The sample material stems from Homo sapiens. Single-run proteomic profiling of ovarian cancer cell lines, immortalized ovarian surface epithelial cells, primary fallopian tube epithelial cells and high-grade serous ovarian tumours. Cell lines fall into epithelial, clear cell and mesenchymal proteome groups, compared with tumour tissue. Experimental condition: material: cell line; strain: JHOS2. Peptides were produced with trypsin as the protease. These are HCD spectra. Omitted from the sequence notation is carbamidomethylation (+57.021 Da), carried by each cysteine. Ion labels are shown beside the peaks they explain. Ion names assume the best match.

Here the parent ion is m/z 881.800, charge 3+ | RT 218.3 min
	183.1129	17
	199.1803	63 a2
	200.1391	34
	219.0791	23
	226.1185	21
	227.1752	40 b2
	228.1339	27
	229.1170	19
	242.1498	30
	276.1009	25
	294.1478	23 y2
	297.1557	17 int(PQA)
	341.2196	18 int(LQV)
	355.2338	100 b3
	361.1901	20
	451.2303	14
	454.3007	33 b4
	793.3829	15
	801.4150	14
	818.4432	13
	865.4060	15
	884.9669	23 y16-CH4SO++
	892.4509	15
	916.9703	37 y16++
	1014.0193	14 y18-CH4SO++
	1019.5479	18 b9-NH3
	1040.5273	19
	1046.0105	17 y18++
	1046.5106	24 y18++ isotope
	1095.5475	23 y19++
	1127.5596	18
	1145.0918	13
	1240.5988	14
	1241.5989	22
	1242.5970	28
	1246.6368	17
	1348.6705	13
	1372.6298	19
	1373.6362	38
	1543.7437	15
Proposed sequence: LLQVVEEPQALAAFLRDEQAQM[Oxidation]K
Confidence in the match: fairly high, 90%
Other contenders: none
Modified residues: oxidation on M22 | Formula: C116H191N31O37S | Intensity explained: 46% | Bonds covered: 6 of 22 | Protein match: Glutamate-rich WD repeat-containing protein 1 (GRWD1, Q9BQ67) | Position in protein: 183-205 | Species: Homo sapiens | Order not shown by the fragments: P8-Q21, M22-K23